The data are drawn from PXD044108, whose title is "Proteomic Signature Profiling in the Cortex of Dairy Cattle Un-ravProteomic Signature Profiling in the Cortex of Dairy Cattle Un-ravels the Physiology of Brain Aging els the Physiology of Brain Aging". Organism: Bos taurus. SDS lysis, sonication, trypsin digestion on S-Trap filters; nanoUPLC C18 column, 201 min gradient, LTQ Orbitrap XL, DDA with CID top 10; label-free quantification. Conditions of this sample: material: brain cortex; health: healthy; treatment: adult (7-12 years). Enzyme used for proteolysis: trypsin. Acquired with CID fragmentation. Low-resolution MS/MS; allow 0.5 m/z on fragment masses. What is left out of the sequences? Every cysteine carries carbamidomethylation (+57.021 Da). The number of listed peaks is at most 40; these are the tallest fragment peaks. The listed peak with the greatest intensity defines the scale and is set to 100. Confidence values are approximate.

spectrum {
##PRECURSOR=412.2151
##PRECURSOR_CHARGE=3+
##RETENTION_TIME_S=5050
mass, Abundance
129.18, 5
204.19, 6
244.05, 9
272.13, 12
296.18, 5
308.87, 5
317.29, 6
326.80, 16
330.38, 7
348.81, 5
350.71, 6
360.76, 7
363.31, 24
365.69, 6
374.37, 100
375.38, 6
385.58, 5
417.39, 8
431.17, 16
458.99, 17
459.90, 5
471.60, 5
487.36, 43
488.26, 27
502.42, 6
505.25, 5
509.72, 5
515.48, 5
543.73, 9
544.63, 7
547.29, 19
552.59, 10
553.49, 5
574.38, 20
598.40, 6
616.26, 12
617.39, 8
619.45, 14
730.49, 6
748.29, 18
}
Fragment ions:
m/z 374.37: y4 or y7(2+)
m/z 487.36: y5
m/z 748.29: b6
m/z 431.17: b7(2+)
m/z 619.45: b5
m/z 616.26: y6
m/z 552.59: y10(2+)
m/z 244.05: y5(2+)
m/z 598.40: y6-H2O
m/z 204.19: y2
m/z 317.29: y3
m/z 129.18: y1-H2O
m/z 308.87: y6(2+)
Shortlist: {"MRAEMELGLGK": "99%"}
Calculated monoisotopic mass: 1233.6210 Da; Precursor mass error: +2.0 ppm; Share of listed intensity explained: 50%; Backbone bonds with an ion: 6 of 10; From protein: hexokinase (HK1, A0A3Q1M0F0); Protein positions: 569-579; Species: Bos taurus; Order taken from the database: R2-M5, G10-K11